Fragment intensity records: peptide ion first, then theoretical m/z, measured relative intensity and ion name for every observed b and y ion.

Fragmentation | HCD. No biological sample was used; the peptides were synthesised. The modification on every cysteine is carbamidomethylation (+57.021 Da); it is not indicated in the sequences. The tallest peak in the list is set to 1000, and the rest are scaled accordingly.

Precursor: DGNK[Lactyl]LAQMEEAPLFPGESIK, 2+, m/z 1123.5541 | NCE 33
147.113 : 58 <y1>
287.099 : 68 <b3>
347.229 : 95 <y3>
487.215 : 352 <b4>
600.299 : 97 <b5>
630.346 : 1000 <y6>
671.336 : 49 <b6>
777.414 : 206 <y7>
799.394 : 46 <b7>
987.551 : 330 <y9>
1058.588 : 90 <y10>
1316.673 : 95 <y12>
1447.714 : 86 <y13>
1575.772 : 38 <y14>
1646.809 : 56 <y15>

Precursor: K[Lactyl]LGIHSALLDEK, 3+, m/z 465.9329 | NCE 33
147.113 : 755 <y1>
276.155 : 1000 <y2>
309.179 : 47 <y5^2+>
311.190 : 216 <b5^2+>
314.207 : 258 <b2>
354.706 : 219 <b6^2+>
371.229 : 469 <b3>
390.224 : 143 <b7^2+>
391.182 : 367 <y3>
446.766 : 38 <b8^2+>
456.743 : 555 <y8^2+>
484.313 : 202 <b4>
504.266 : 276 <y4>
541.796 : 216 <y10^2+>
598.338 : 181 <y11^2+>
617.350 : 264 <y5>
621.372 : 115 <b5>
688.388 : 435 <y6>
708.404 : 71 <b6>
775.420 : 799 <y7>
779.441 : 241 <b7>
892.525 : 201 <b8>
912.479 : 175 <y8>

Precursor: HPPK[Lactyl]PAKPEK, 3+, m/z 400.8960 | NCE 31
147.113 : 383 <y1>
187.108 : 45 <y3^2+>
235.119 : 403 <b2>
266.648 : 150 <b4^2+>
276.155 : 74 <y2>
315.174 : 76 <b5^2+>
335.200 : 135 <y6^2+>
373.208 : 517 <y3>
435.258 : 64 <y7^2+>
483.785 : 332 <y8^2+>
501.303 : 163 <y4>
527.788 : 42 <b9^2+>
532.311 : 1000 <y9^2+>
572.340 : 59 <y5>
669.393 : 395 <y6>
700.378 : 73 <b6>
828.473 : 4 <b7>
966.562 : 3 <y8>

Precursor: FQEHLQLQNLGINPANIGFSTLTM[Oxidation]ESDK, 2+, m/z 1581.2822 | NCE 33
147.113 : 89 <y1>
262.140 : 79 <y2>
349.172 : 258 <y3>
405.177 : 69 <b3>
478.214 : 257 <y4>
542.236 : 720 <b4>
625.250 : 217 <y5>
655.320 : 649 <b5>
726.297 : 400 <y6>
783.378 : 1000 <b6>
839.382 : 129 <y7>
896.462 : 522 <b7>
940.429 : 147 <y8>
1024.521 : 327 <b8>
1027.461 : 182 <y9>
1138.564 : 386 <b9>
1231.551 : 294 <y11>
1251.648 : 374 <b10>
1308.670 : 245 <b11>
1421.754 : 172 <b12>
1458.678 : 112 <y13>
1535.797 : 282 <b13>
1626.768 : 102 <y15>
1817.929 : 93 <b16>

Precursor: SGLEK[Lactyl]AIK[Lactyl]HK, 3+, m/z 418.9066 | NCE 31
142.589 : 13 <y2^2+>
145.061 : 750 <b2>
147.113 : 1000 <y1>
242.648 : 15 <y3^2+>
258.145 : 250 <b3>
284.172 : 533 <y2>
299.190 : 66 <y4^2+>
334.708 : 182 <y5^2+>
434.766 : 512 <y6^2+>
484.288 : 523 <y3>
499.287 : 726 <y7^2+>
555.830 : 844 <y8^2+>
584.340 : 939 <y9^2+>
587.304 : 26 <b5>
597.372 : 351 <y4>
658.341 : 60 <b6>
668.409 : 924 <y5>
771.425 : 26 <b7>
868.525 : 384 <y6>
971.541 : 12 <b8>
997.568 : 158 <y7>